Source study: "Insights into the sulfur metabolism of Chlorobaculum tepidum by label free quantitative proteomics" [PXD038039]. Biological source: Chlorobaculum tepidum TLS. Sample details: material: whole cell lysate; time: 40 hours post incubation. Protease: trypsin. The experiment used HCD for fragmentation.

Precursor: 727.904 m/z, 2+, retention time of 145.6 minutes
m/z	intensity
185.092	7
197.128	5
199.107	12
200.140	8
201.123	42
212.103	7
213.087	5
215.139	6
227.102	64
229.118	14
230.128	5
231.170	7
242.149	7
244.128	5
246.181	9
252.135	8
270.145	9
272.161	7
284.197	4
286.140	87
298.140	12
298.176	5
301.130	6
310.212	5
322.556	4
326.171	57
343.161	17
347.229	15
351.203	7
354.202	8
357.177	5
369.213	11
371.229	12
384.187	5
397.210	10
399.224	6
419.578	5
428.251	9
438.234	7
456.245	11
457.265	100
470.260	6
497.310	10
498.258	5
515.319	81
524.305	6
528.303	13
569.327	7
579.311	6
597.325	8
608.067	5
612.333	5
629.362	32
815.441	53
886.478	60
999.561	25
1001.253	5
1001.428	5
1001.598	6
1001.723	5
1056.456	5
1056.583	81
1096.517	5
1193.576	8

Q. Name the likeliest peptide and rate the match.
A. GIDIGLAWNPATVK
Posterior probability: 0.99
Runners-up: n/a

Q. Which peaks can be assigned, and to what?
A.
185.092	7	unknown
197.128	5	unknown
199.107	12	unknown
200.140	8	unknown
201.123	42	int. TV
212.103	7	int. NP
213.087	5	unknown
215.139	6	unknown
227.102	64	unknown
229.118	14	int. ID
230.128	5	unknown
231.170	7	unknown
242.149	7	int. GLA
244.128	5	unknown
246.181	9	y2
252.135	8	int. PAT-H2O
270.145	9	int. PAT
272.161	7	int. ATV
284.197	4	int. IGL
286.140	87	b3
298.140	12	unknown
298.176	5	unknown
301.130	6	int. WN
310.212	5	unknown
322.556	4	unknown
326.171	57	unknown
343.161	17	unknown
347.229	15	y3
351.203	7	unknown
354.202	8	unknown
357.177	5	unknown
369.213	11	int. PATV
371.229	12	a4
384.187	5	int. NPAT
397.210	10	unknown
399.224	6	b4
419.578	5	unknown
428.251	9	a5
438.234	7	b5-H2O
456.245	11	b5
457.265	100	unknown
470.260	6	unknown
497.310	10	y5-H2O
498.258	5	unknown
515.319	81	y5
524.305	6	unknown
528.303	13	unknown
569.327	7	b6
579.311	6	unknown
597.325	8	unknown
608.067	5	unknown
612.333	5	y6-NH3
629.362	32	y6
815.441	53	y7
886.478	60	y8
999.561	25	y9
1001.253	5	unknown
1001.428	5	unknown
1001.598	6	unknown
1001.723	5	unknown
1056.456	5	unknown
1056.583	81	y10
1096.517	5	unknown
1193.576	8	unknown